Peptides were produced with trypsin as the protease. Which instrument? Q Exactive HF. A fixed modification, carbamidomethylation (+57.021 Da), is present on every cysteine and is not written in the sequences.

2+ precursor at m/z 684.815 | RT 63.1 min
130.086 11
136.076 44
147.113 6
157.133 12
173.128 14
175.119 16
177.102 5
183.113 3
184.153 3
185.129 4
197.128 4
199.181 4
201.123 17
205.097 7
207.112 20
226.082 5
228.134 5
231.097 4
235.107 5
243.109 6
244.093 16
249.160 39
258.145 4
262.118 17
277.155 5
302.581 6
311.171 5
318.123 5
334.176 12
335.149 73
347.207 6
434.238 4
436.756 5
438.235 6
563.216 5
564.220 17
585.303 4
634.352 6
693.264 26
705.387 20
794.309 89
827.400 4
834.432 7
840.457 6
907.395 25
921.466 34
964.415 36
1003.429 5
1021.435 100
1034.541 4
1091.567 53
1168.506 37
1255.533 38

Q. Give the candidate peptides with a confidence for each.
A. ISFGGLTENDCR
Match confidence: 0.99

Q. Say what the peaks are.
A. 1021.435 is y9; 794.309 is y6; 335.149 is y2; 1255.533 is y11; 1168.506 is y10; 964.415 is y8; 693.264 is y5; 907.395 is y7; 207.112 is internal SF-CO; 201.123 is b2; 564.220 is y4; 262.118 is internal FGG; 244.093 is internal EN; 175.119 is y1; 173.128 is a2; 205.097 is internal FG; 235.107 is internal SF; 226.082 is internal EN-H2O; 1003.429 is y9-H2O; 228.134 is internal GGL; 177.102 is internal FG-CO; 318.123 is y2-NH3; 231.097 is internal TE; 183.113 is b2-H2O

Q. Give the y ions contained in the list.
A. y1, y2, y4, y5, y6, y7, y8, y9, y10 and y11.

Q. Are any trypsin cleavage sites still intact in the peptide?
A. No.